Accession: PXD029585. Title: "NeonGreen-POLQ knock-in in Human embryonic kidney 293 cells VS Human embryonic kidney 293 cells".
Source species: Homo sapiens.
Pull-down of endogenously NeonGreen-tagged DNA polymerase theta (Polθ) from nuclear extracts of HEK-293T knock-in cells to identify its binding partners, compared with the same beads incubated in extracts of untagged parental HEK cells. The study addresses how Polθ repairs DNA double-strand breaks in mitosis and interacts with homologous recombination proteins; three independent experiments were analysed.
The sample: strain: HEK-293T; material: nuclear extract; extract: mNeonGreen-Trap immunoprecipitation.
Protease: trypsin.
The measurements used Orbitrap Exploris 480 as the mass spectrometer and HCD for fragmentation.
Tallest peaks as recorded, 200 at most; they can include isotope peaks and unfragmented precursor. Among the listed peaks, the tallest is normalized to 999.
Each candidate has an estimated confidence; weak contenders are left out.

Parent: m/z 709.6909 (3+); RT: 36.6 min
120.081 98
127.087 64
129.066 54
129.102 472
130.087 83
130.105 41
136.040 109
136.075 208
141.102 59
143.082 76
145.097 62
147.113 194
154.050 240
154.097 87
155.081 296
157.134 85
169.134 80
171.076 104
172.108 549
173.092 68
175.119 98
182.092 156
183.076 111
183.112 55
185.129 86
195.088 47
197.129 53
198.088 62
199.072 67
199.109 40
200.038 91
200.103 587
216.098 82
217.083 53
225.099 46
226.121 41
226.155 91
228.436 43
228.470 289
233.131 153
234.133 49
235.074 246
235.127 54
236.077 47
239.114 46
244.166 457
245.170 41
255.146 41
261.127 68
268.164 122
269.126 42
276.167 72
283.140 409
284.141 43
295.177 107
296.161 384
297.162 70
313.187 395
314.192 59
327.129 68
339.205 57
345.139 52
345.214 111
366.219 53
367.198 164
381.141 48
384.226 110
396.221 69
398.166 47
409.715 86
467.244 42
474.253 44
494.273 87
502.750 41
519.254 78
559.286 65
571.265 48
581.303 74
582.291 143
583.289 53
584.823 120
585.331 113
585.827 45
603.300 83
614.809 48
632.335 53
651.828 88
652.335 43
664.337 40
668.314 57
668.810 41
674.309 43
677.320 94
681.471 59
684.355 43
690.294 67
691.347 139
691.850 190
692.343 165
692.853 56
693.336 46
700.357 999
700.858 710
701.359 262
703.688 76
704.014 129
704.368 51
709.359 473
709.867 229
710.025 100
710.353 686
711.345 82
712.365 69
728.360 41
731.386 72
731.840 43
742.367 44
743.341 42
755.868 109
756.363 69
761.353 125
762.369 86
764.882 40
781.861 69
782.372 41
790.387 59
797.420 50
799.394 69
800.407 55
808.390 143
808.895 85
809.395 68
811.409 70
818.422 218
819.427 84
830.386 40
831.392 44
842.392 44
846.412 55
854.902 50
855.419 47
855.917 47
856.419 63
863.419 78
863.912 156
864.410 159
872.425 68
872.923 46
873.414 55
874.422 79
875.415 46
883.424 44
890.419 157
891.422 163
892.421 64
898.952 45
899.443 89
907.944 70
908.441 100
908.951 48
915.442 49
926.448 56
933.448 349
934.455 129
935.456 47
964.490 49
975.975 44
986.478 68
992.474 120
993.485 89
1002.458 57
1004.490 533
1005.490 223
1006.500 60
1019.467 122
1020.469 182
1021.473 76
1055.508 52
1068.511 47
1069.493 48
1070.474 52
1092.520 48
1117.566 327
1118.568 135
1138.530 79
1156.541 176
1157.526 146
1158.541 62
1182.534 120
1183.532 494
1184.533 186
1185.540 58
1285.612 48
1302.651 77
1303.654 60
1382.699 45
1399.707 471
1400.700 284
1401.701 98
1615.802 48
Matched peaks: 147.113 [y1], 244.166 [y2], 345.214 [y3], 474.253 [y4], 603.300 [y5], 731.386 [y6], 818.422 [y7], 409.715 [y7²⁺], 933.448 [y8], 1004.490 [y9], 502.750 [y9²⁺], 1117.566 [y10], 559.286 [y10²⁺], 1302.651 [y12], 651.828 [y12²⁺], 1399.707 [y13], 700.357 [y13²⁺], 764.882 [y14²⁺], 1615.802 [y15], 808.390 [y15²⁺], 872.425 [y16²⁺], 907.944 [y17²⁺], 964.490 [y18²⁺], 200.103 [b2], 313.187 [b3], 384.226 [b4], 728.360 [b7], 129.102 [y1-H2O], 130.087 [y1-NH3], 226.155 [y2-H2O], 800.407 [y7-H2O], 915.442 [y8-H2O], 986.478 [y9-H2O], 614.809 [y11-NH3²⁺], 1285.612 [y12-NH3], 1382.699 [y13-NH3], 691.347 [y13-H2O²⁺], 691.850 [y13-NH3²⁺], 755.868 [y14-H2O²⁺], 799.394 [y15-H2O²⁺], 863.419 [y16-H2O²⁺], 863.912 [y16-NH3²⁺], 182.092 [b2-H2O], 183.076 [b2-NH3], 295.177 [b3-H2O], 296.161 [b3-NH3], 366.219 [b4-H2O], 367.198 [b4-NH3], 494.273 [b5-H2O], 581.303 [b6-H2O], 582.291 [b6-NH3], 992.474 [b10-H2O], 883.424 [b17-NH3²⁺], 172.108 [a2], 703.688 [parent-H2O³⁺], 704.014 [parent-NH3³⁺], 127.087 [int. PG-CO], 155.081 [int. PG], 157.134 [int. AL-CO], 185.129 [int. AL], 198.088 [int. QS-H2O], 199.072 [int. SE-H2O], 199.109 [int. TP], 216.098 [int. QS], 217.083 [int. SE], 283.140 [int. PGQ], 327.129 [int. QSE-H2O], 345.139 [int. QSE], 396.221 [int. PGQL], 130.105 [y1-H2O+i], 245.170 [y2+i], 284.141 [int. PGQ+i], 297.162 [b3-NH3+i], 314.192 [b3+i], 583.289 [b6-NH3+i], 652.335 [y12²⁺+i], 700.858 [y13²⁺+i], 701.359 [y13²⁺+2i], 756.363 [y14-H2O²⁺+i], 808.895 [y15²⁺+i], 809.395 [y15²⁺+2i], 819.427 [y7+i], 864.410 [y16-NH3²⁺+i], 872.923 [y16²⁺+i], 908.441 [y17²⁺+i], 908.951 [y17²⁺+2i], 934.455 [y8+i], 935.456 [y8+2i], 993.485 [b10-H2O+i], 1005.490 [y9+i], 1006.500 [y9+2i], 1118.568 [y10+i], 1303.654 [y12+i], 1400.700 [y13+i], 1401.701 [y13+2i]
Sequence: QALAQSEPGQLADSKEETPK [0.99]
Modifications: none
Formula: C89H147N25O35
Mass error: +0.8 ppm
Matched intensity: 59%
Bonds covered: 17 of 19
Protein match: DNA annealing helicase and endonuclease ZRANB3 (ZRANB3, Q5FWF4)
Residues: 687-706
Protein's organism: Homo sapiens
Neutral mass: 2126.051 Da
Residues whose order the peaks leave open: Q1-A2, G9-Q10
Likely also present: SM[Oxidation]YEEEINETR (2+), giving 175.119 [y1], 235.074 [b2], 276.167 [y2], 519.254 [y4], 632.335 [y5], 890.419 [y7], 1019.467 [y8], 1182.534 [y9]